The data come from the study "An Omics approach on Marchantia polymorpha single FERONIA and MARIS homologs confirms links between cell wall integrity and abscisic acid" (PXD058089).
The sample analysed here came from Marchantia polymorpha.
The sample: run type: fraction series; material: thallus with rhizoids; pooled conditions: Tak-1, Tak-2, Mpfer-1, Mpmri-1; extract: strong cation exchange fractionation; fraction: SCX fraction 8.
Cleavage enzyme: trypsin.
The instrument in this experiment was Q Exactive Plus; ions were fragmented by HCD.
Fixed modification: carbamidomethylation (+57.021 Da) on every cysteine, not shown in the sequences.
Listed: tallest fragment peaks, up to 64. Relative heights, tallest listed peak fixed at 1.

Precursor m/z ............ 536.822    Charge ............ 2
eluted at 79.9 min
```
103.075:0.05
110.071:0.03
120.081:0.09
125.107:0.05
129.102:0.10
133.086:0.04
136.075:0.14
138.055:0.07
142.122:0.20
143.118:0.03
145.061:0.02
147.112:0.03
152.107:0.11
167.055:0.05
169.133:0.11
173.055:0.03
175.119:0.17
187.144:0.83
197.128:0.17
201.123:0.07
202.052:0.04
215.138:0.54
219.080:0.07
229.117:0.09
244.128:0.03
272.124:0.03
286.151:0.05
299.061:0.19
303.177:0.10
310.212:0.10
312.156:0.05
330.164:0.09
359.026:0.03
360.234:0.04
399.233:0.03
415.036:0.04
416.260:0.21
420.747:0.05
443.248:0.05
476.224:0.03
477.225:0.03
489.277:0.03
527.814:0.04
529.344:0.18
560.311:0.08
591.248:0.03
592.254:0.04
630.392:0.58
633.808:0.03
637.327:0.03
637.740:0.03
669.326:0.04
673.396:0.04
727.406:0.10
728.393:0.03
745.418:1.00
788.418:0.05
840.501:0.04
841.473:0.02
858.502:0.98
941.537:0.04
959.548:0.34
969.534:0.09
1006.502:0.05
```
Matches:
#1 LTIDTLLQR: 99%
Formula: C47H85N13O15
Bond coverage: 8 of 8
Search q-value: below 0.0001
Protein: FAD-dependent oxidoreductase domain-containing protein 1 (Mp_4g23590, A0AAF6BD13)
Protein positions: 218-226
Taxon: Marchantia polymorpha
Order not shown by the fragments: none
Fragment ions:
| m/z | ion |
|---|---|
| 175.119 | y1+ |
| 303.177 | y2+ |
| 416.260 | y3+ |
| 529.344 | y4+ |
| 630.392 | y5+ |
| 745.418 | y6+ |
| 858.502 | y7+ |
| 959.548 | y8+ |
| 215.138 | b2+ |
| 443.248 | b4+ |
| 286.151 | y2-NH3+ |
| 399.233 | y3-NH3+ |
| 727.406 | y6-H2O+ |
| 728.393 | y6-NH3+ |
| 841.473 | y7-NH3+ |
| 420.747 | y7-H2O++ |
| 941.537 | y8-H2O+ |
| 197.128 | b2-H2O+ |
| 310.212 | b3-H2O+ |
| 187.144 | a2+ |
| 527.814 | precursor-H2O++ |
| 201.123 | internal-ID-CO |
| 229.117 | internal-ID |
| 312.156 | internal-TID-H2O |
| 330.164 | internal-TID |